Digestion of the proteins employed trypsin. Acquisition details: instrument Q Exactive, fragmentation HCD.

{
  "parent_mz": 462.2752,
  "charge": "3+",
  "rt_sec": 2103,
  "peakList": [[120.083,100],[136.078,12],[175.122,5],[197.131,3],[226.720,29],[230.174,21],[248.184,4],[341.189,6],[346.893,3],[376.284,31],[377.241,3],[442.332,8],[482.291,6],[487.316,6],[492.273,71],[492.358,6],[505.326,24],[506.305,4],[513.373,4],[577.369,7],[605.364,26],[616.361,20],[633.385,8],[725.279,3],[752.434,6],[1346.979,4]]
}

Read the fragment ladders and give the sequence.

The precursor ion at m/z 462.2752 carries charge 3+, so its neutral mass is 1383.804 Da.

y ladder, starting at 19.018 for water plus a proton, read from the C-terminus:
y1 376.284: +357.266 = K(+229.16)
y2 505.326: +129.042 = E
y3 633.385: +128.059 = Q
Spacing between the final y ion and MH+: 751.43 = a gap, not read here

We read the b series from the N-terminus, starting from a proton (1.007):
b1 377.241: +376.234 = F with the terminal +229.16
b2 492.273: +115.032 = D
b3 605.364: +113.091 = L/I
b4 752.434: +147.070 = F
Gap from the last b ion to MH+ - H2O: 614.37 = a gap, not read here

The peptide [TMT6plex]-FDIFQEK[TMT6plex] is the match, with a theoretical mass of 1383.780 Da. Caveat: nothing in these steps tells L from I.

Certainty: 99%
Peak labels: 376.284 = y1, 505.326 = y2, 633.385 = y3, 377.241 = b1, 492.273 = b2, 605.364 = b3, 752.434 = b4, 487.316 = y2-H2O, 616.361 = y3-NH3, 577.369 = a3, 120.083 = immonium F, 230.174 = tag ion